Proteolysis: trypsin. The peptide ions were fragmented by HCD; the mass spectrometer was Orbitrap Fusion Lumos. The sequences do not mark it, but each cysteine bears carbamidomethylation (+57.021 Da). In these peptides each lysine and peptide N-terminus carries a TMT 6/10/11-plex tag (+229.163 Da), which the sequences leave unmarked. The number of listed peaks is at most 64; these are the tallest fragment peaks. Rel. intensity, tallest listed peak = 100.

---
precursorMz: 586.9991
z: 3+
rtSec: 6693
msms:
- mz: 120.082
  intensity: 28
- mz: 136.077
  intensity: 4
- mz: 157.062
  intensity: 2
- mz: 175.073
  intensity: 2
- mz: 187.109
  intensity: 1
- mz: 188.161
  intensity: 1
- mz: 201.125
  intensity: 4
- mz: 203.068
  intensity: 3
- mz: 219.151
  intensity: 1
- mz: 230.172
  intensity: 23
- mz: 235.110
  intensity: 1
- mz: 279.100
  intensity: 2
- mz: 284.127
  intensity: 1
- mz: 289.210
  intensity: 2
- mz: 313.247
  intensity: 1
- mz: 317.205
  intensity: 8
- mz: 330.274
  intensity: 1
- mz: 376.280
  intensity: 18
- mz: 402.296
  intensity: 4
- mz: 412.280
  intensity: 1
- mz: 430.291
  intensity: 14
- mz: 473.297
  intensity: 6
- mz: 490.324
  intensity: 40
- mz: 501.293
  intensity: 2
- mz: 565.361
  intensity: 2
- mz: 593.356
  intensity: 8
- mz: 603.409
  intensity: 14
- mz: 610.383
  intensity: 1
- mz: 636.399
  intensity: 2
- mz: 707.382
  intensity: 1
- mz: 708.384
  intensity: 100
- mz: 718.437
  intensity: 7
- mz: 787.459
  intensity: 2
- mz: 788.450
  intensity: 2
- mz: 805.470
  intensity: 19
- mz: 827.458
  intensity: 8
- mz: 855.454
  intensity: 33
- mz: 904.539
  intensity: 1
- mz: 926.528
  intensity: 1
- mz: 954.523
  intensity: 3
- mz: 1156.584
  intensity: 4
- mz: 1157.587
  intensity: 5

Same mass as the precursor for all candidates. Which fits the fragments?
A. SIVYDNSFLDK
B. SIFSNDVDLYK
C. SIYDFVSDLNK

Best fit: C

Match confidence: high, 99%
Peak assignments: 708.384: b4, 490.324: y2, 855.454: b5, 120.082: imm. F, 230.172: cleaved tag, 805.470: y5, 376.280: y1, 430.291: b2, 603.409: y3, 593.356: b3, 317.205: b1, 827.458: a5, 718.437: y4, 473.297: y2-NH3, 1157.587: b8 isotope, 1156.584: b8, 136.077: imm. Y, 402.296: a2, 954.523: b6, 203.068: int. SD, 787.459: y5-H2O, 279.100: int. YD, 788.450: y5-NH3, 565.361: a3, 289.210: a1, 175.073: int. SD-CO, 412.280: b2-H2O, 926.528: a6, 187.109: int. VS, 904.539: y6